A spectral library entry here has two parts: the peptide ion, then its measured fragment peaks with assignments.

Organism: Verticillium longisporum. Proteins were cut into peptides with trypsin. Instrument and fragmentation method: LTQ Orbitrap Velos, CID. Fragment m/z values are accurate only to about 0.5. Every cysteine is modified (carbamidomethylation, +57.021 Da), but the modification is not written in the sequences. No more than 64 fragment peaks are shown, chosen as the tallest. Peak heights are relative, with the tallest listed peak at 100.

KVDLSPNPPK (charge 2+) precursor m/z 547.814
    m_z=183.14; int=9.9
    m_z=199.99; int=16.7
    m_z=244.39; int=6.2; label=y2
    m_z=289.36; int=13.3
    m_z=326.37; int=4.0; label=b3-NH3
    m_z=341.38; int=23.1; label=y3
    m_z=343.25; int=12.8; label=b3
    m_z=360.24; int=23.3
    m_z=363.26; int=9.9
    m_z=425.12; int=11.9
    m_z=439.60; int=4.3
    m_z=448.25; int=4.3
    m_z=456.29; int=4.5; label=b4
    m_z=473.38; int=17.7
    m_z=474.40; int=7.2
    m_z=475.24; int=5.0
    m_z=482.21; int=4.3
    m_z=483.12; int=6.3
    m_z=486.19; int=5.7
    m_z=492.16; int=6.0
    m_z=502.99; int=9.0
    m_z=506.96; int=6.6
    m_z=511.18; int=8.2
    m_z=512.26; int=4.5
    m_z=515.51; int=5.4
    m_z=520.46; int=8.0
    m_z=521.47; int=7.7
    m_z=524.74; int=5.5
    m_z=525.66; int=9.5
    m_z=529.19; int=24.4
    m_z=530.15; int=60.8
    m_z=531.16; int=10.3
    m_z=533.37; int=4.5
    m_z=535.15; int=7.8
    m_z=535.85; int=4.4
    m_z=536.54; int=5.5
    m_z=538.29; int=62.0
    m_z=539.14; int=90.4; label=parent-H2O++
    m_z=540.00; int=8.9
    m_z=602.29; int=16.4
    m_z=603.37; int=8.8
    m_z=621.19; int=6.5
    m_z=639.43; int=21.7; label=y6
    m_z=640.48; int=5.7; label=b6
    m_z=731.51; int=28.7
    m_z=732.64; int=6.3
    m_z=734.29; int=12.9
    m_z=737.31; int=4.4
    m_z=752.53; int=22.6; label=y7
    m_z=753.93; int=15.6
    m_z=754.54; int=20.1; label=b7
    m_z=755.58; int=6.9; label=b7 iso1
    m_z=793.52; int=8.5
    m_z=805.27; int=8.0
    m_z=806.49; int=5.0
    m_z=831.46; int=5.4
    m_z=851.55; int=4.8; label=b8
    m_z=867.60; int=44.4; label=y8
    m_z=868.63; int=13.6; label=y8 iso1
    m_z=894.43; int=100.0
    m_z=895.49; int=43.7
    m_z=919.36; int=4.5
    m_z=966.40; int=36.8
    m_z=967.46; int=13.0
Conf.: near certain